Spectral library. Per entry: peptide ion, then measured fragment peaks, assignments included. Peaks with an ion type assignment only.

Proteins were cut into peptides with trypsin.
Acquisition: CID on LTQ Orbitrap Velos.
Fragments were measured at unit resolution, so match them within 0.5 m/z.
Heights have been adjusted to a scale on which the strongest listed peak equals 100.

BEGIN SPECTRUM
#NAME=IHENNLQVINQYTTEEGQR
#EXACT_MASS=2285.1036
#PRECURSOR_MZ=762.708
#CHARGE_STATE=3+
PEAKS
(360.2 23%) (y3)
(489.2 29%) (y4)
(588.4 23%) (b10++)
(613.2 24%) (y10++)
(618.3 26%) (y5)
(652.4 64%) (b11++)
(719.5 89%) (y6 or y12++)
(734.1 100%) (b12++)
(784.5 18%) (b13++)
(820.4 81%) (y7)
(821.3 20%) (y7 isotope)
(849.4 31%) (b7)
(899.7 46%) (b15++)
(948.5 58%) (b8)
(963.9 28%) (b16++)
(983.6 64%) (y8)
(984.5 26%) (y8 isotope)
(1056.8 33%) (b18++)
(1061.6 43%) (b9)
(1111.6 19%) (y9)
(1225.6 39%) (y10)
END SPECTRUM
Certainty: secure

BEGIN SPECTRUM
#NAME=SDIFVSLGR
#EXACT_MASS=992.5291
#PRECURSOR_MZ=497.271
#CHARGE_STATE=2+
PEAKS
(157.1 2%) (y1-H2O)
(203.1 4%) (b2)
(232.1 11%) (y2)
(316.1 24%) (b3)
(345.2 13%) (y3)
(396.2 26%) (y7++)
(432.3 80%) (y4)
(435.2 8%) (a4)
(445.2 5%) (b4-H2O)
(454.0 15%) (y8++)
(463.2 32%) (b4)
(488.3 20%) (precursor-H2O++)
(531.4 62%) (y5)
(534.3 7%) (a5)
(544.3 8%) (b5-H2O)
(562.2 58%) (b5)
(631.4 3%) (b6-H2O)
(649.3 12%) (b6)
(678.4 100%) (y6)
(679.5 2%) (y6 isotope)
(744.4 9%) (b7-H2O)
(762.4 10%) (b7)
(791.5 21%) (y7)
(819.4 2%) (b8)
END SPECTRUM
Certainty: secure

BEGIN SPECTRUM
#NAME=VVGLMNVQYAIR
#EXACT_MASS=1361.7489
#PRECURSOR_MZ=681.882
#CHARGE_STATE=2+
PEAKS
(256.1 8%) (b3)
(288.1 8%) (y2)
(341.3 16%) (a4)
(359.3 13%) (y3)
(369.2 11%) (b4)
(472.3 8%) (a5)
(498.0 14%) (y8++)
(500.3 14%) (b5)
(522.3 35%) (y4)
(523.3 5%) (y4 isotope)
(554.3 4%) (y9++)
(583.0 34%) (y10++)
(597.3 24%) (b6-NH3)
(598.4 4%) (b6-NH3 isotope)
(614.4 7%) (b6)
(632.6 18%) (y11++)
(650.4 66%) (y5)
(651.4 12%) (y5 isotope)
(672.7 14%) (precursor-H2O++)
(696.4 11%) (b7-NH3)
(713.5 16%) (b7)
(714.4 4%) (b7 isotope)
(749.4 26%) (y6)
(750.5 9%) (y6 isotope)
(841.5 13%) (b8)
(842.7 5%) (b8 isotope)
(863.5 80%) (y7)
(864.5 24%) (y7 isotope)
(987.5 5%) (b9-NH3)
(994.5 100%) (y8)
(995.5 32%) (y8 isotope)
(1004.6 7%) (b9)
(1005.5 4%) (b9 isotope)
(1075.5 9%) (b10)
(1076.6 4%) (b10 isotope)
(1107.7 6%) (y9)
(1164.6 53%) (y10)
(1165.6 24%) (y10 isotope)
(1188.6 13%) (b11)
(1189.6 7%) (b11 isotope)
END SPECTRUM
Certainty: secure

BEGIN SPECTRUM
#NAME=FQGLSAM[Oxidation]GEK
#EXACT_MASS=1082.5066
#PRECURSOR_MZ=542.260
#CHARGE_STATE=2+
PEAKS
(276.1 26%) (y2 or b2)
(333.1 8%) (y3 or b3)
(418.2 8%) (a4)
(446.2 8%) (b4)
(468.9 7%) (y9++)
(480.3 9%) (y4)
(532.9 52%) (precursor-H2O++)
(638.3 27%) (y6)
(639.3 8%) (y6 isotope)
(751.4 8%) (y7 or b7)
(808.4 100%) (y8)
(809.4 34%) (y8 isotope)
(937.6 5%) (b9)
END SPECTRUM
Certainty: secure

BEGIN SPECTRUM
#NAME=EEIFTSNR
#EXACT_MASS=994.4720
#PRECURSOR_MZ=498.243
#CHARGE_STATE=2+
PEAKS
(231.1 3%) (a2)
(241.1 4%) (b2-H2O)
(259.0 8%) (b2)
(289.1 8%) (y2)
(312.8 2%) (y5++)
(354.1 47%) (b3-H2O)
(355.2 3%) (b3-H2O isotope)
(369.2 16%) (y6++)
(372.2 7%) (b3)
(376.2 61%) (y3)
(377.2 4%) (y3 isotope)
(477.3 100%) (y4)
(478.3 7%) (y4 isotope)
(489.3 61%) (precursor-H2O++)
(519.3 3%) (b4)
(602.3 35%) (b5-H2O)
(603.4 3%) (b5-H2O isotope)
(620.4 3%) (b5)
(624.3 75%) (y5)
(625.3 11%) (y5 isotope)
(737.4 20%) (y6)
(738.5 3%) (y6 isotope)
(866.5 3%) (y7)
END SPECTRUM
Certainty: secure